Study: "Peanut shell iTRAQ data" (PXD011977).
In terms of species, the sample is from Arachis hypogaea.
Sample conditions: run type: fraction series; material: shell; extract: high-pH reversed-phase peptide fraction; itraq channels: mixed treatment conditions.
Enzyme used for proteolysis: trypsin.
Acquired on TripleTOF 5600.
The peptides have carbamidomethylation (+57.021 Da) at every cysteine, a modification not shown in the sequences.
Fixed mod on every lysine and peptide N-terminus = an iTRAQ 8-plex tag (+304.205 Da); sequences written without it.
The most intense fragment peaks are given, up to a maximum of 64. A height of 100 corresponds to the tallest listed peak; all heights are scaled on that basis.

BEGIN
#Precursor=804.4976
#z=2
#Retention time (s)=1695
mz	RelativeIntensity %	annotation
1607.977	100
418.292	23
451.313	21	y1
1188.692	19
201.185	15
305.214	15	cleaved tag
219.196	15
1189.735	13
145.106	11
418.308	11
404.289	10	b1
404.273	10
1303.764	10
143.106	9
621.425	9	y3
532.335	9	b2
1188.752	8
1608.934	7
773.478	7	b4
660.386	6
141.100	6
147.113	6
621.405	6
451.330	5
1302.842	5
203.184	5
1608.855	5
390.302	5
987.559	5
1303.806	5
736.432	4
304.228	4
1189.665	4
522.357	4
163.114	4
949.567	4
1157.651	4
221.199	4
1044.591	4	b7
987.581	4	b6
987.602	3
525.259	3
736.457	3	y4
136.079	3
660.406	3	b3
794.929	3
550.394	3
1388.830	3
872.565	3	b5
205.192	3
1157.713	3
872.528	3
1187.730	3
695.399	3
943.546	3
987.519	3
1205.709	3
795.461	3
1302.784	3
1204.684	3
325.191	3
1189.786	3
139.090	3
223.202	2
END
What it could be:
1) VQQLVDGIK: 0.90
Calculated monoisotopic mass: 1606.9868 Da
Error: -3.8 ppm
Bond coverage: 8 of 8
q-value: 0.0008
Precursor neutral mass: 1606.981 Da